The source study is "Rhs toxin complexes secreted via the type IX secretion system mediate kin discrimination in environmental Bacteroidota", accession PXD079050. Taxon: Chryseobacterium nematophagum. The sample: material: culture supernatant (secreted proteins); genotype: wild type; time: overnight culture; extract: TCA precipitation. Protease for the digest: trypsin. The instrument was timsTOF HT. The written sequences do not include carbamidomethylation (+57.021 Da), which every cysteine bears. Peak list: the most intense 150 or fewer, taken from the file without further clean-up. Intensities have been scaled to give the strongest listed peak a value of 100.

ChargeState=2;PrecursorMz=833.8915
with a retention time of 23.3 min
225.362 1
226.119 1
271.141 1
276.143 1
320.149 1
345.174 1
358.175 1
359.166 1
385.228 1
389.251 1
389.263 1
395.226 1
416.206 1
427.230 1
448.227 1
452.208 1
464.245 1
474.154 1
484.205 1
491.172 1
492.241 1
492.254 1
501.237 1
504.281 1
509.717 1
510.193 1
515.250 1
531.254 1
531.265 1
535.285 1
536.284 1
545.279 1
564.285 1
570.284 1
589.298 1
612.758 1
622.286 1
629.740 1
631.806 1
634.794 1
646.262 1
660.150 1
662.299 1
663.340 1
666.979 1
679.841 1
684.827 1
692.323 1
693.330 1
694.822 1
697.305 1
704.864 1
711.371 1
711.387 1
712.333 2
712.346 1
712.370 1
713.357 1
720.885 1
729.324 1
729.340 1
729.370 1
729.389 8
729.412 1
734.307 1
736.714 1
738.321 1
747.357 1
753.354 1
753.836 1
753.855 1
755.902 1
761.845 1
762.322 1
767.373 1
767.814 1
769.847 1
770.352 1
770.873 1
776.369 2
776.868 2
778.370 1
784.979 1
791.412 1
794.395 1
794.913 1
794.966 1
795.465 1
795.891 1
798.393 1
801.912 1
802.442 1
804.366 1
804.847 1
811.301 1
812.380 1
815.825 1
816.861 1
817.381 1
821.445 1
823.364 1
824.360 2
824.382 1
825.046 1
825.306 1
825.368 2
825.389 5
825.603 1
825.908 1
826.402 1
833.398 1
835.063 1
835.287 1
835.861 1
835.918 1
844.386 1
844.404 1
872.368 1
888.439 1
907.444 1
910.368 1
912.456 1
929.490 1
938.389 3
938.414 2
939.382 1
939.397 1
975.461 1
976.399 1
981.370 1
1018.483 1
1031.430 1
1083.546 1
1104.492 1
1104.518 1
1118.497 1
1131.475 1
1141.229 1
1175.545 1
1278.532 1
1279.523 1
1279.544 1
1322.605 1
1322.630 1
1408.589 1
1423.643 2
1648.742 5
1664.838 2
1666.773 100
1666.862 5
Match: DKTFAEMDPQDKNK [0.90]
Molecular formula: C70H111N19O26S
Calculated mass: 1665.7668 Da
Error: +1.0 ppm
Matched intensity: 66%
Bonds covered: 10 of 13
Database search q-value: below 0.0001
Protein: dITP/XTP pyrophosphatase (rdgB, A0A3M7L966)
Neutral mass: 1665.768 Da
Residues the ladder does not order: P9-Q10, K12-K14
Peak labels:
226.119	b2-H2O
345.174	b3
389.251	y3
464.245	a4
492.241	b4
504.281	y4
509.717	b9-NH3^2
545.279	b5-H2O
692.323	b6
711.371	y6-H2O
712.333	y12^2
712.370	y6-NH3
729.389	y6
767.373	y13-H2O^2
776.369	y13^2
776.868	y13^2 M+1
823.364	b7
825.389	prec-NH3^2
844.404	y7
938.389	b8
939.397	b8 M+1
975.461	y8
1104.492	y9
1175.545	y10
1278.532	b11
1279.544	b11 M+1
1322.605	y11
1423.643	y12
1666.773	prec